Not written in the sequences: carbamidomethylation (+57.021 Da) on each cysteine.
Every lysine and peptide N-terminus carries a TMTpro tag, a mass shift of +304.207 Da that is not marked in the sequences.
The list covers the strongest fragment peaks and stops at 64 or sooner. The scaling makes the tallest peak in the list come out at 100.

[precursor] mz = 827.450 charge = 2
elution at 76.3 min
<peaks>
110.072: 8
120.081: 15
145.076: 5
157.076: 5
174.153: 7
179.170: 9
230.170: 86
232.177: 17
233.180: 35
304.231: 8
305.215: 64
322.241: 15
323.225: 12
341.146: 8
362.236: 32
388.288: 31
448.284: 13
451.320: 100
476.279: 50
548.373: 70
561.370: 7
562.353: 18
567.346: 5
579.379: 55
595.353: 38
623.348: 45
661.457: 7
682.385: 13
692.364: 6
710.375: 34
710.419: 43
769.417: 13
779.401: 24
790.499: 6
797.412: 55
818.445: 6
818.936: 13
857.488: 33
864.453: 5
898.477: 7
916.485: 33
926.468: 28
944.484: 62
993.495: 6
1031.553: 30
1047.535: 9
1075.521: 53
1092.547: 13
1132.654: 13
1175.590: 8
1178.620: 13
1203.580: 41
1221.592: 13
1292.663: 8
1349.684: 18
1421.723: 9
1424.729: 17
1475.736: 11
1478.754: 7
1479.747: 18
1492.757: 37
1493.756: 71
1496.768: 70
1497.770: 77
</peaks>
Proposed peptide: GNFSSFMQK
P(correct): 0.99
PTMs: only the fixed ones; Theoretical neutral mass: 1652.8842 Da; Share of listed intensity explained: 56%; Protein: Glutamine--fructose-6-phosphate aminotransferase [isomerizing] 1 (GFPT1, Q06210); Location: 337-345; Species: Homo sapiens; Neutral mass: 1652.885 Da
Marked peaks: y1 = 451.320 | y2 = 579.379 | y3 = 710.419 | y4 = 857.488 | y6 = 1031.553 | y7 = 1178.620 | y8 = 1292.663 | b1 = 362.236 | b2 = 476.279 | b3 = 623.348 | b4 = 710.375 | b5 = 797.412 | b6 = 944.484 | b7 = 1075.521 | b8 = 1203.580 | y2-H2O = 561.370 | y2-NH3 = 562.353 | b4-H2O = 692.364 | b5-H2O = 779.401 | b6-H2O = 926.468 | a2 = 448.284 | a3 = 595.353 | a4 = 682.385 | a5 = 769.417 | a6 = 916.485 | a8 = 1175.590 | parent-H2O++ = 818.445 | parent-NH3++ = 818.936 | imm. F = 120.081 | tag ion = 305.215

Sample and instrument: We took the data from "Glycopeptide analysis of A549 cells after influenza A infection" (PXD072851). Host proteins cross-linked to influenza A haemagglutinin were knocked down by siRNA in A549 cells, and the effect on the host proteome and on haemagglutinin glycosylation after infection was measured. Full proteome and glycopeptide-enriched samples were TMT-labelled, pooled and pre-fractionated before LC-MS/MS; these runs are full-proteome fractions of one TMT set. Peptides were generated by digestion with trypsin. The spectra were recorded with HCD fragmentation.